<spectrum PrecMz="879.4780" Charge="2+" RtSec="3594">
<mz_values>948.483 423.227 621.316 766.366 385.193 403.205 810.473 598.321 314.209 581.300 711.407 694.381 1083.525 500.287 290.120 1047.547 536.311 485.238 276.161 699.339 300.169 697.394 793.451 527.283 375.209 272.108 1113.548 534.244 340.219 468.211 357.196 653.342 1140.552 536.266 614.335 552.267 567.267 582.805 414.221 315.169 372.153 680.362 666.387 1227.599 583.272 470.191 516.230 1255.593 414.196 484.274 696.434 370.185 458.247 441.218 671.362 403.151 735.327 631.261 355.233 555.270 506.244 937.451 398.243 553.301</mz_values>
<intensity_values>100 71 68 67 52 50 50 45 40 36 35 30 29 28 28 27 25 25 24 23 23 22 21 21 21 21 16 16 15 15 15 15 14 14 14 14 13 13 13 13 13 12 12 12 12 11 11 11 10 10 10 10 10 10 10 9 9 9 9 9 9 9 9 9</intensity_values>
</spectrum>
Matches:
- LLNGEAIVPMVPWYR, probability 90%
Mods: none
Calculated monoisotopic mass: 1756.9334 Da
Error: +4.5 ppm
Matched intensity: 33%
Backbone bonds with an ion: 6 of 14
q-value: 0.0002
Taxon: Hordeum vulgare
Measured neutral mass: 1756.941 Da
Residues whose order the peaks leave open: L1-G4, P9-V11, P12-R15
Fragment annotation: 372.153 = internal NGEA, 398.243 = b4, 414.196 = internal LNGE, 527.283 = b5, 581.300 = b6-NH3, 598.321 = b6, 621.316 = y4, 694.381 = b7-NH3, 711.407 = b7, 793.451 = b8-NH3, 810.473 = b8, 948.483 = y7, 1047.547 = y8

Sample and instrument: The sample was prepared from Hordeum vulgare. The proteins had been digested by trypsin. Mass spectrometer used: maXis.